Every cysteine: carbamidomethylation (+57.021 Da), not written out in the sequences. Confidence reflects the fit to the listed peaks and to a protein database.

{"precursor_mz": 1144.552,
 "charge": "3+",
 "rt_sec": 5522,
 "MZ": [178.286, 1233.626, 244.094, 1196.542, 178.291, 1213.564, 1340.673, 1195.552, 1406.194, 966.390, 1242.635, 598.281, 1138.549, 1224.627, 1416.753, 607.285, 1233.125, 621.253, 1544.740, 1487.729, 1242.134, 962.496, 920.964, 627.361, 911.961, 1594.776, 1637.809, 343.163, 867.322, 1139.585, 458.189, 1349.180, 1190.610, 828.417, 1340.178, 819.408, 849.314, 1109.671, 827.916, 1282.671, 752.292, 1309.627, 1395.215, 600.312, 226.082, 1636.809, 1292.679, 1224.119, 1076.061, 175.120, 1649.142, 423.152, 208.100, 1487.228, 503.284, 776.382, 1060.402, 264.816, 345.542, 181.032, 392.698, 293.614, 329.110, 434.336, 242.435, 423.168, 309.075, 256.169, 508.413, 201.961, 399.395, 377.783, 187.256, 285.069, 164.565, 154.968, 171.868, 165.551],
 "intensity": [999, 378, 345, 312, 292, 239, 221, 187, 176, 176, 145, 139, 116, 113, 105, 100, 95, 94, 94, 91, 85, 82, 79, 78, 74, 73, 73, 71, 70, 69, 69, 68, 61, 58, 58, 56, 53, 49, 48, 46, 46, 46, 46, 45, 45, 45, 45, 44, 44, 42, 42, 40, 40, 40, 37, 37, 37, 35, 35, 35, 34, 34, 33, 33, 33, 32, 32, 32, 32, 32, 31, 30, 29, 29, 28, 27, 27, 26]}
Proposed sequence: none found

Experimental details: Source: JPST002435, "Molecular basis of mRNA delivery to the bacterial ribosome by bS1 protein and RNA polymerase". Sample origin: Escherichia coli. Sample details: fraction: peptide SEC fraction 6. Digestion protease: trypsin. Instrument = Orbitrap Fusion Lumos; fragmentation = HCD.